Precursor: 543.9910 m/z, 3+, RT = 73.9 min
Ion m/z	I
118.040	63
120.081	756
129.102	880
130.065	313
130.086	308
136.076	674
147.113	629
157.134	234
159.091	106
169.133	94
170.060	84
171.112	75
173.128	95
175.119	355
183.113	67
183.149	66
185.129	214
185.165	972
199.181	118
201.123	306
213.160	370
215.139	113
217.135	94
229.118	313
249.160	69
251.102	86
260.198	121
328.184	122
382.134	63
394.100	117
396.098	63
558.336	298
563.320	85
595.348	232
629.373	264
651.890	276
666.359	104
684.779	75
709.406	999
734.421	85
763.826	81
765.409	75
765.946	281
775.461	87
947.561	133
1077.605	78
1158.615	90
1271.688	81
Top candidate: VLDLLEGRPIYTLK (99%)
Elemental formula: C76H128N18O21 | Explained intensity: 60% | Backbone bonds with an ion: 7 of 13 | From protein: Uncharacterized protein (A0A7M7Q8B0) | Location: 251-264 | Observed mass: 1628.951 Da | Stretches of unproven order: L5-E6, G7-T12
Peak labels: 709.41 = y12^2 | 185.17 = a2 | 129.10 = y1-H2O | 136.08 = imm. Y | 147.11 = y1 | 213.16 = b2 | 229.12 = int LD | 130.09 = y1-NH3 | 201.12 = int LD-CO | 765.95 = y13^2 | 651.89 = y11^2 | 595.35 = y10^2 | 947.56 = y8 | 328.18 = b3 | 260.20 = y2 | 215.14 = int TL

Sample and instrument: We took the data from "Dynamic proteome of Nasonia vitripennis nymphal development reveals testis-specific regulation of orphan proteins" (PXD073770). Sample origin: Nasonia vitripennis. Cleaved with trypsin. These spectra were measured on Q Exactive HF.